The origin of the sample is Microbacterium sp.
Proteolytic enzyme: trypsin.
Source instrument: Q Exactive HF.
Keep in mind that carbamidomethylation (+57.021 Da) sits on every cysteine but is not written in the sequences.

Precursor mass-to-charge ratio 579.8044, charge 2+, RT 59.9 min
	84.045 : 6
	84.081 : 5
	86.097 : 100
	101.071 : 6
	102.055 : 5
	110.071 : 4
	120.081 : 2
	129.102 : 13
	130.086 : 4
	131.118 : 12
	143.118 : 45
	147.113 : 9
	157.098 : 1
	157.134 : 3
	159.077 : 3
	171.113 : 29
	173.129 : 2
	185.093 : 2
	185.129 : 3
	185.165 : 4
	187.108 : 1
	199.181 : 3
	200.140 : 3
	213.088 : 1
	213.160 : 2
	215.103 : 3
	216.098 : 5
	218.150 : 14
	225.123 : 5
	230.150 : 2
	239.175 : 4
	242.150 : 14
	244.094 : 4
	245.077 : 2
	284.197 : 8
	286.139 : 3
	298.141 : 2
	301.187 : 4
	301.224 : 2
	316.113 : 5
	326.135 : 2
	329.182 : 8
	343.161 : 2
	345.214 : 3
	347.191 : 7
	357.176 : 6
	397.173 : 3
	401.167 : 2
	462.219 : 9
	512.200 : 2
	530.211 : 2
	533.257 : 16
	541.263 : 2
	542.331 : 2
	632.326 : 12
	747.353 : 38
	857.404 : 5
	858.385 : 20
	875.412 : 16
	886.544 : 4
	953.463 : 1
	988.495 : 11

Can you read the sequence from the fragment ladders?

The neutral mass is 1157.594 Da for the 2+ precursor at m/z 579.8044.

Take water plus a proton (19.018) as the start and read the y series from the C-terminus:
y1 147.113: +128.095 = K
y2 218.150: +71.037 = A
y3 347.191: +129.041 = E
y4 462.219: +115.028 = D
y5 533.257: +71.038 = A
y6 632.326: +99.069 = V
y7 747.353: +115.027 = D
y8 875.412: +128.059 = Q
y9 988.495: +113.083 = L/I
Remainder from the last y ion to MH+: 170.11 = maybe A + V, or G + L/I; order not shown

Here is the b series, read from the N-terminus and starting from a proton (1.007):
b2 171.113: +170.106 = maybe A + V, or G + L/I; order not shown
b3 284.197: +113.084 = L/I

From these steps alone: [170.106]LQDVADEAK. L is written for L/I.

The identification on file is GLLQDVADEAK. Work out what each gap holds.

170.106 = GL (calculated 170.106)
Its calculated mass is 1157.593 Da, and the precursor gives 1157.594.

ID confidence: 0.99
Assigned peaks: 84.05 = immonium E-H2O; 84.08 = immonium K-NH3; 86.10 = immonium L/I; 101.07 = immonium Q; 102.06 = immonium E; 129.10 = y1-H2O; 130.09 = y1-NH3; 143.12 = a2; 147.11 = y1; 171.11 = b2; 187.11 = internal DV-CO; 200.14 = y2-H2O; 215.10 = internal DV; 216.10 = internal QD-CO; 218.15 = y2; 242.15 = internal LQ; 244.09 = internal QD; 245.08 = internal DE; 284.20 = b3; 286.14 = internal DVA; 316.11 = internal ADE; 329.18 = y3-H2O; 343.16 = internal QDV; 347.19 = y3; 357.18 = internal LQD; 401.17 = internal DVAD; 462.22 = y4; 533.26 = y5; 632.33 = y6; 747.35 = y7; 857.40 = y8-H2O; 858.39 = y8-NH3; 875.41 = y8; 988.50 = y9